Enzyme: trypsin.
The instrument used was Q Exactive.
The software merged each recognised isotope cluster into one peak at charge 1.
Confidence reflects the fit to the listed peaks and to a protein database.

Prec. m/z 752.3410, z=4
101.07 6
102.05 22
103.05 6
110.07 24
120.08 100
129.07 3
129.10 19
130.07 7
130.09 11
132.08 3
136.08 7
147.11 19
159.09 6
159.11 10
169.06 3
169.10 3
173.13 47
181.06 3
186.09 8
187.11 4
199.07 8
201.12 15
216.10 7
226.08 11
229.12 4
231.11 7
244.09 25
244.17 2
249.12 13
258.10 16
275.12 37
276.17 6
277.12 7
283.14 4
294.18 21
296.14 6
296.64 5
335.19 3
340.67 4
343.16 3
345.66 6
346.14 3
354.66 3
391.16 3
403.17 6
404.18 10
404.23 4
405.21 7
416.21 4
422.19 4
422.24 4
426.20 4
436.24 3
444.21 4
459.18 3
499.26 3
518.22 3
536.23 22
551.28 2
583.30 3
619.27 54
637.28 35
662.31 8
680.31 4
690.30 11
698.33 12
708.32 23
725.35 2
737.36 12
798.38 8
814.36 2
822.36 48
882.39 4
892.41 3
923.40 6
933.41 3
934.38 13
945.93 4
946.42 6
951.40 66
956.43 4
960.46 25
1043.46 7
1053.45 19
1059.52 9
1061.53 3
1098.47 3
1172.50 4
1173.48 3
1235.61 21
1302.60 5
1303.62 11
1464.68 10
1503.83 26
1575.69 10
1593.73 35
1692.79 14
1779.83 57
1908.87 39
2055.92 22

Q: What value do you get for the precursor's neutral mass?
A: (m/z − 1.00728) × 4 = 3005.335 Da.

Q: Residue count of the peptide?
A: It contains 24 residues.

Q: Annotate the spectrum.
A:
101.07 → Q immonium
102.05 → E immonium
110.07 → H immonium
120.08 → F immonium
129.10 → y1-18
130.09 → y1-17
147.11 → y1
159.09 → W immonium
159.11 → int. SV-28
169.10 → int. SV-18
186.09 → int. AN
187.11 → int. SV
201.12 → int. VE-28
216.10 → int. NT
226.08 → int. NE-18
229.12 → int. VE
244.09 → int. NE
249.12 → int. EF-28
275.12 → b2
276.17 → y2-18
277.12 → int. EF
294.18 → y2
343.16 → int. VEN
345.66 → b6-18^2+
354.66 → b6^2+
391.16 → int. NEF
403.17 → b7-17^2+
404.18 → b3-18
404.23 → y3-18
405.21 → y3-17
422.19 → b3
422.24 → y3
499.26 → int. NDLR
518.22 → b4-18
536.23 → b4
551.28 → y4
619.27 → b5-18
637.28 → b5
690.30 → b6-18
708.32 → b6
737.36 → y5
822.36 → b7
923.40 → a8
934.38 → b8-17
945.93 → y15-18^2+
946.42 → y15-17^2+
951.40 → b8
1098.47 → b9
1235.61 → y9
1464.68 → y11
1593.73 → y12
1692.79 → y13
1779.83 → y14
1908.87 → y15
2055.92 → y16

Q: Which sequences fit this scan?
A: HHFNTANEFESVENDLRNDWEQFK 0.99

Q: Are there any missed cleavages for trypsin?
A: 1, located after R17.

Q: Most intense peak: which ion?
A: The peak at m/z 120.08 belongs to F immonium, i.e. the immonium ion of phenylalanine.